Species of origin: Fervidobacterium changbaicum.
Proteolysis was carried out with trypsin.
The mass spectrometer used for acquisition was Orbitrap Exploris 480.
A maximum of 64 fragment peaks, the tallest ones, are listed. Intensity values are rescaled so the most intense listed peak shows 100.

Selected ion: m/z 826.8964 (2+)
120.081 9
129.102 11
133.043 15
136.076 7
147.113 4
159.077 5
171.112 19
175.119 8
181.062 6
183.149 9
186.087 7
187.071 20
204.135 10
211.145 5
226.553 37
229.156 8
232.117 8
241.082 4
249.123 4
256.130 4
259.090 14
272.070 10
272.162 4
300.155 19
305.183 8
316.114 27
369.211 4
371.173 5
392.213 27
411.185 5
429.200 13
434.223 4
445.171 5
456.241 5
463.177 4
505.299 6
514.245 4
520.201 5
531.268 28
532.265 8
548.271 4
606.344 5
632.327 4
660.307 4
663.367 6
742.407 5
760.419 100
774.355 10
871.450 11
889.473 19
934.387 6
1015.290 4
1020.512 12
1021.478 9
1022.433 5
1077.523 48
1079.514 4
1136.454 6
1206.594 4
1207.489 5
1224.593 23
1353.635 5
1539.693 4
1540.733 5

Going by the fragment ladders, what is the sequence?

The precursor appears at m/z 826.8964 with charge 2+; its neutral mass is 1651.778 Da.

Here is the y series, read from the C-terminus and starting from water plus a proton (19.018):
y1 147.113: +128.095 = K
y2 204.135: +57.022 = G
y3 305.183: +101.048 = T
y4 392.213: +87.030 = S
y5 505.299: +113.086 = L/I
y6 606.344: +101.045 = T
y7 663.367: +57.023 = G
y8 760.419: +97.052 = P
y9 889.473: +129.054 = E
y10 1020.512: +131.039 = M
y11 1077.523: +57.011 = G
y12 1224.593: +147.070 = F
y13 1353.635: +129.042 = E
y15 1539.693: +186.058 = perhaps A + D, or E + G (order unknown)
From the last y ion up to MH+: 113.09 = L/I

We read the b series from the N-terminus, starting from a proton (1.007):
b2 171.112: +170.105 = perhaps A + V, or G + L/I (order unknown)
b3 300.155: +129.043 = E
b4 429.200: +129.045 = E

Given the precursor mass, the b ion at 171.112 and the y ion at 1539.693 break bonds that are 57.01 apart: G

For the matched peptide, IGEEFGMEPGTISTGK, the calculated mass is 1651.776 Da. Telling L from I takes more than these masses.

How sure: 99%
Matched peaks: 120.081 = imm(F), 129.102 = y1-H2O+, 147.113 = y1+, 159.077 = int. GT, 171.112 = b2+, 187.071 = int. GE, 204.135 = y2+, 241.082 = int. EE-H2O, 256.130 = int. PGT, 259.090 = int. EE, 272.162 = a3+, 300.155 = b3+, 305.183 = y3+, 316.114 = int. GEE, 369.211 = int. PGTI, 392.213 = y4+, 411.185 = b4-H2O+, 429.200 = b4+, 505.299 = y5+, 606.344 = y6+, 663.367 = y7+, 742.407 = y8-H2O+, 760.419 = y8+, 871.450 = y9-H2O+, 889.473 = y9+, 1020.512 = y10+, 1077.523 = y11+, 1206.594 = y12-H2O+, 1224.593 = y12+, 1353.635 = y13+, 1539.693 = y15+